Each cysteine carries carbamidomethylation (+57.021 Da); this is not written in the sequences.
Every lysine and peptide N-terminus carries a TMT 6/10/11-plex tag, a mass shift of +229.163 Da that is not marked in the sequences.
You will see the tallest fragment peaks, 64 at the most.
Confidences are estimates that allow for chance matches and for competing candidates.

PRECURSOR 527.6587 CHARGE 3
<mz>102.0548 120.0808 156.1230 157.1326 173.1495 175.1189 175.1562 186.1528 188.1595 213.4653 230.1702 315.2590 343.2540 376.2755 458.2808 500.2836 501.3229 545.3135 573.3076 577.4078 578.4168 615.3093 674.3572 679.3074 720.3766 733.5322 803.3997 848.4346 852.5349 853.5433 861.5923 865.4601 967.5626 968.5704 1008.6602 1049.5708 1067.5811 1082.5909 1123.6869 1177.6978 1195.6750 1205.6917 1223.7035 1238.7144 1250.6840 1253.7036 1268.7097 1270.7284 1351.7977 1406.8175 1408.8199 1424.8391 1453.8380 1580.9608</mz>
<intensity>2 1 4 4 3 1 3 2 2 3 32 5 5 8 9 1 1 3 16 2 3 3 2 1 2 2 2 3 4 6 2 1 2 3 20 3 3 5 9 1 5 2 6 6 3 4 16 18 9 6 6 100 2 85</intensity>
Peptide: LDDFQKK - firm, 99%
Calculated mass: 1579.9542 Da
Precursor error: +0.0 ppm
Share of listed intensity explained: 47%
Protein: Apolipoprotein A-I (APOA1, P02647)
Protein's organism: Homo sapiens
Specificity: one end was not made by the enzyme
Fragment ions:
* 376.28 = y1
* 733.53 = y2
* 861.59 = y3
* 1008.66 = y4
* 1123.69 = y5
* 1238.71 = y6
* 343.25 = b1
* 458.28 = b2
* 573.31 = b3
* 720.38 = b4
* 848.43 = b5
* 1205.69 = b6
* 315.26 = a1
* 545.31 = a3
* 1177.70 = a6
* 1580.96 = p
* 120.08 = immonium F
* 230.17 = intact tag

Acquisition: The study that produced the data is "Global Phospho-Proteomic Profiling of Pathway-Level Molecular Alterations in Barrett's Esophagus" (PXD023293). The sample was prepared from Homo sapiens. Conditions of this sample: material: esophageal biopsy; multiplexed: Barrett's esophagus, paired adjacent normal and non-Barrett's control biopsies. The proteins were cleaved with trypsin. Data were collected on Q Exactive HF-X. Fragment peaks have been charge-reduced to 1+ wherever their charge could be determined.